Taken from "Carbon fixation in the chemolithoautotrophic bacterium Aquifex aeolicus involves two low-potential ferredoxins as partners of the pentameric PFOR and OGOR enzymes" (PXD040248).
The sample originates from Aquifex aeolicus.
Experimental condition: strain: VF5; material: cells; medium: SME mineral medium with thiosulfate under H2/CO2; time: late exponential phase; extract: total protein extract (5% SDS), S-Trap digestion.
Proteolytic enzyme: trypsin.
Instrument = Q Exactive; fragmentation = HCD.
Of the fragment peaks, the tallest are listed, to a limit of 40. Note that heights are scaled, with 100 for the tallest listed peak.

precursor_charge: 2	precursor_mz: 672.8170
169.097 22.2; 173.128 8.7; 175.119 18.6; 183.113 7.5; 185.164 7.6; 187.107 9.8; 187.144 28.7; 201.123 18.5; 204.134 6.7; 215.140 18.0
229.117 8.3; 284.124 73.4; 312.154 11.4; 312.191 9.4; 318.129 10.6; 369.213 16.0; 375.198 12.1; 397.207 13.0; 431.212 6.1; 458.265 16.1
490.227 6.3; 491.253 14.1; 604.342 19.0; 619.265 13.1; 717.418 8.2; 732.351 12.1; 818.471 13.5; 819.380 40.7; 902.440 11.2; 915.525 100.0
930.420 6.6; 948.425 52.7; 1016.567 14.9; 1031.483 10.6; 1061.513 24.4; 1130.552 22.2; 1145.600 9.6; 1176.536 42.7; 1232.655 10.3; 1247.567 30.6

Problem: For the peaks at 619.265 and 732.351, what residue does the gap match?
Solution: Between the peaks lies a gap of 113.086, matching leucine or isoleucine (L/I), for which the residue mass is 113.084.

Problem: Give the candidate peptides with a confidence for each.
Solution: PADIESLEDAER
Posterior probability: 99%

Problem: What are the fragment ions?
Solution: b2 = 169.097, SL-CO internal = 173.128, y1 = 175.119, SL-H2O internal = 183.113, SL internal = 201.123, DI internal = 229.117, b3 = 284.124, a4 = 369.213, y3 = 375.198, b4 = 397.207, y4 = 490.227, y5 = 619.265, y6 = 732.351, y7 = 819.380, y8-H2O = 930.420, y8 = 948.425, y9 = 1061.513, y10 = 1176.536, y11 = 1247.567